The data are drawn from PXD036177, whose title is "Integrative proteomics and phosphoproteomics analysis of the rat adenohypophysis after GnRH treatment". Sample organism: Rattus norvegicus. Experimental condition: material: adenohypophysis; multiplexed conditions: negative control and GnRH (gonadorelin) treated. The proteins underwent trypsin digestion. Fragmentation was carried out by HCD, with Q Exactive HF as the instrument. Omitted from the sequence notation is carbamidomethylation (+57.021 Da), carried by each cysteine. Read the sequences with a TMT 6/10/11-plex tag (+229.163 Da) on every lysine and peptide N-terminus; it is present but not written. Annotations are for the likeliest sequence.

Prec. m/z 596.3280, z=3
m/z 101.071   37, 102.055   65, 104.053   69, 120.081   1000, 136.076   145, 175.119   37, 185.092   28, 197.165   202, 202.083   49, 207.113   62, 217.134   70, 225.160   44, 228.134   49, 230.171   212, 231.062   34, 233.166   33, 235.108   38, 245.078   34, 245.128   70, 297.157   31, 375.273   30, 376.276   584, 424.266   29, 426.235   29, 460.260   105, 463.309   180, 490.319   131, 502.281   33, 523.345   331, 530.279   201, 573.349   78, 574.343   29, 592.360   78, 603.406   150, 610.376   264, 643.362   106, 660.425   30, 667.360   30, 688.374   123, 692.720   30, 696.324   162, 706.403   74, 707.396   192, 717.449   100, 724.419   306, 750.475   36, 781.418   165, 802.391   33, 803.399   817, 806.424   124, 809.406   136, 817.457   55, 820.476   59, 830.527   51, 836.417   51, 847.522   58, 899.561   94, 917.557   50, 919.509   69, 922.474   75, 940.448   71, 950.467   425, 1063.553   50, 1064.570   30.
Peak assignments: 376.276 y(1) | 523.345 y(2) | 610.376 y(3) | 724.419 y(4) | 460.260 b(2) | 573.349 b(3) | 688.374 b(4) | 803.399 b(5) | 950.467 b(6) | 1063.553 b(7) | 592.360 y(3)-18 | 706.403 y(4)-18 | 707.396 y(4)-17 | 820.476 y(5)-17 | 922.474 a(6) | 202.083 internal NS | 207.113 internal SF-28 | 228.134 internal LN | 231.062 internal DD | 235.108 internal SF | 102.055 immonium E | 120.081 immonium F | 230.171 cleaved tag
Call: TEIDDFLNSFK - 0.99
Monoisotopic mass: 1785.9555 Da; Residues whose order the peaks leave open: T1-E2